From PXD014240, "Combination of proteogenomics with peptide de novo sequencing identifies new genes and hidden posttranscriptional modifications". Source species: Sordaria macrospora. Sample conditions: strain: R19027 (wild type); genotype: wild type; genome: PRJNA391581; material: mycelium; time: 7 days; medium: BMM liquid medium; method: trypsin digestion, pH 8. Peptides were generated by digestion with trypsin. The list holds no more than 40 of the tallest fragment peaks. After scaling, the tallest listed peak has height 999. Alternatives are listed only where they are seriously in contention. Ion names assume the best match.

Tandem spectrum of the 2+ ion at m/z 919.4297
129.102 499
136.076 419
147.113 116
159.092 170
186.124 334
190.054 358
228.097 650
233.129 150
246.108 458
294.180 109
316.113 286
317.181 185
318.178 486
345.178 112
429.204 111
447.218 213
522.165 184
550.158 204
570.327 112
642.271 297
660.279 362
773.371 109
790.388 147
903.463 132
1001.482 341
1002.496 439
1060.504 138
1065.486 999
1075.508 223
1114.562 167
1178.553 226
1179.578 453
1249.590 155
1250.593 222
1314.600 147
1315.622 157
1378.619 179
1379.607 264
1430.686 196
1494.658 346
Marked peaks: 318.178 y3 +GKN, 447.218 y4 +E, 790.388 y7 +TEL, 1065.486 y10 +GAM[+15.9949], 1178.553 y11 +I, 1249.590 y12 +A, 246.108 b3 +SSA, 345.178 b4 +V, 660.279 b7 +DEA, 773.371 b8 +I, 429.204 y4-H2O, 1001.482 y10-CH4SO, 228.097 b3-H2O, 642.271 b7-H2O, 317.181 a4, 316.113 int DEA, 1250.593 y12 isotope
Top hit: SSAVDEAIGAM[+15.9949]TELEGKN
Confidence: good
Competing matches: none close
Modifications: oxidation on M11; Monoisotopic mass: 1836.8411 Da; Intensity explained: 49%; Organism: Sordaria macrospora; Precursor neutral mass: 1836.845 Da